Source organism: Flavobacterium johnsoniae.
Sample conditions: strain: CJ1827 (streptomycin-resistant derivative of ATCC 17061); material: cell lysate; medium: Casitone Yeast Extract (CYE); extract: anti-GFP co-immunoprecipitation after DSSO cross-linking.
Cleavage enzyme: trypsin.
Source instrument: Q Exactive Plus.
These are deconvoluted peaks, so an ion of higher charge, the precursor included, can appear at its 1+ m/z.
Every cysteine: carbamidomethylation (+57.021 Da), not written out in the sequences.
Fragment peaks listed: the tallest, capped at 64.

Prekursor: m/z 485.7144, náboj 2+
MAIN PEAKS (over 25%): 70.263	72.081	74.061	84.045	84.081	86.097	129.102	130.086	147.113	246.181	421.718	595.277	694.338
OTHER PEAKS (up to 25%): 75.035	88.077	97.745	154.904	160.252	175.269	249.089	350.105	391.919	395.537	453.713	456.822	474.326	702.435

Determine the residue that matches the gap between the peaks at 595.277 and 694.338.
The gap comes to 99.061. The residue that fits is valine (V), residue mass 99.068.

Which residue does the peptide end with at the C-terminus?
It is lysine (K).

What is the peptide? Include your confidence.
* M[Oxidation]EVSM[Oxidation]DVK (99%)

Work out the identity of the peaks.
y1-H2O at 129.10 | y1 at 147.11 | V immonium at 72.08 | K-NH3 immonium at 84.08 | y2 at 246.18 | y6 at 694.34 | y5 at 595.28 | E-H2O immonium at 84.05 | y1-NH3 at 130.09 | a2 at 249.09 | precursor-CH4SO 2+ at 453.71